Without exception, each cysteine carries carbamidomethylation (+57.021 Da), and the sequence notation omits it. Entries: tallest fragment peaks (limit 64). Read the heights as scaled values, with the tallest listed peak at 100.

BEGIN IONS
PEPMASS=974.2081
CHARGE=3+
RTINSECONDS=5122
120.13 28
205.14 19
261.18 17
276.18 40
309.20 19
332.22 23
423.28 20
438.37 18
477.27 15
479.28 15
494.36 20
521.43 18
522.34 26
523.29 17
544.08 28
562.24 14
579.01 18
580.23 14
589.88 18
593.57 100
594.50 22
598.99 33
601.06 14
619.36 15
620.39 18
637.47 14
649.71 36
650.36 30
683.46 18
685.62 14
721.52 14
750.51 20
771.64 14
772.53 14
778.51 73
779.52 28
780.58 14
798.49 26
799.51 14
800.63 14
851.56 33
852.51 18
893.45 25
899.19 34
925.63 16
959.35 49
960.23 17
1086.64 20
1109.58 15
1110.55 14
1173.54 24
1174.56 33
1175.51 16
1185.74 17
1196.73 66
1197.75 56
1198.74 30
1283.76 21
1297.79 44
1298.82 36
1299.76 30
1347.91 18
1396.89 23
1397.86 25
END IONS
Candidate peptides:
#1 LLPPSQSAPLPPNVLVTPFTPHSGQGLR - 90%
Elemental formula: C134H214N36O37
Bonds covered: 6 of 27
Protein: Uncharacterized protein (TGME49_231460, S8EZW8)
Protein positions: 411-438
Observed mass: 2919.602 Da
Stretches of unproven order: P3-L10, P11-L15, P18-T20, P21-R28
What each peak is: 851.56: y8, 1196.73: y11, 598.99: y11^2, 1297.79: y12, 649.71: y12^2, 1396.89: y13, 959.35: y18^2, 1347.91: y26^2, 899.19: y26^3, 619.36: b6-NH3, 120.13: immonium F, 852.51: y8 iso1, 1197.75: y11 iso1, 1298.82: y12 iso1, 1397.86: y13 iso1

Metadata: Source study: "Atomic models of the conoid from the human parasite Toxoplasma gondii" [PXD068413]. Sample species: Toxoplasma gondii. Proteins were cut into peptides with trypsin. Which instrument? Orbitrap Eclipse. Fragment masses are of low resolution, good to about 0.5 m/z.